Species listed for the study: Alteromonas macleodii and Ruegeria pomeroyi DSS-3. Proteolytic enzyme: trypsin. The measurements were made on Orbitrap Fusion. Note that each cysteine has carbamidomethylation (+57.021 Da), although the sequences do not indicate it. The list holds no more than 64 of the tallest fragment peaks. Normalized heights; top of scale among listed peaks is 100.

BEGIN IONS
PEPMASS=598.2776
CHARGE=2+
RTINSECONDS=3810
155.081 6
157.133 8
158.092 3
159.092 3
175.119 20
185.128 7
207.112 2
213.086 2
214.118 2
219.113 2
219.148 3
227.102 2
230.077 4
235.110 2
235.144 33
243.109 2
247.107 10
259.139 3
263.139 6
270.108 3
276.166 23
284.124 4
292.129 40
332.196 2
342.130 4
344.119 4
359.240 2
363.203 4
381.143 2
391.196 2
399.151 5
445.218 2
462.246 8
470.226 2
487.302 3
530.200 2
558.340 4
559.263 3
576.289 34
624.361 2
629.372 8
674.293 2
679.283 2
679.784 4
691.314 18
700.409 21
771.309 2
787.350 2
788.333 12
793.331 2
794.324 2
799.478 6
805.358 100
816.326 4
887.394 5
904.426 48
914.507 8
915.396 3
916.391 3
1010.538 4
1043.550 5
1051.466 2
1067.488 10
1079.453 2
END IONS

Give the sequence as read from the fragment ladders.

In neutral form, the 2+ precursor at m/z 598.2776 has a mass of 1194.541 Da.

y series, read from the C-terminus, beginning at water plus a proton (19.018):
y1 175.119: +156.101 = R
y2 276.166: +101.047 = T
y3 462.246: +186.080 = W
y4 576.289: +114.043 = N
y5 691.314: +115.025 = D
y6 805.358: +114.044 = N
y7 904.426: +99.068 = V
y8 1067.488: +163.062 = Y
Beyond the last y ion, up to the whole peptide (MH+): 128.06 = tentatively Q, or A + G, order unknown

b ladder from the N-terminus, baseline proton = 1.007:
b 292.129: +291.122 = tentatively Q + Y, order unknown
b 391.196: +99.067 = V

These steps get as far as <128.06>YVNDNWTR, leaving the gaps open.

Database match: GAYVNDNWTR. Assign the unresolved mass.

128.06 = GA (calculated 128.059)
Its calculated mass is 1194.542 Da, and the precursor gives 1194.541.

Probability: 0.99
Peak labels: 158.092 [y1-NH3], 159.092 [immonium W], 175.119 [y1], 207.112 [AY-CO internal], 214.118 [VN internal], 230.077 [ND internal], 235.110 [AY internal], 235.144 [YV-CO internal], 259.139 [y2-NH3], 263.139 [YV internal], 276.166 [y2], 292.129 [b3], 344.119 [NDN internal], 363.203 [a4], 391.196 [b4], 445.218 [y3-NH3], 462.246 [y3], 530.200 [NDNW internal], 559.263 [y4-NH3], 576.289 [y4], 674.293 [y5-NH3], 691.314 [y5], 787.350 [y6-H2O], 788.333 [y6-NH3], 805.358 [y6], 887.394 [y7-NH3], 904.426 [y7], 1067.488 [y8]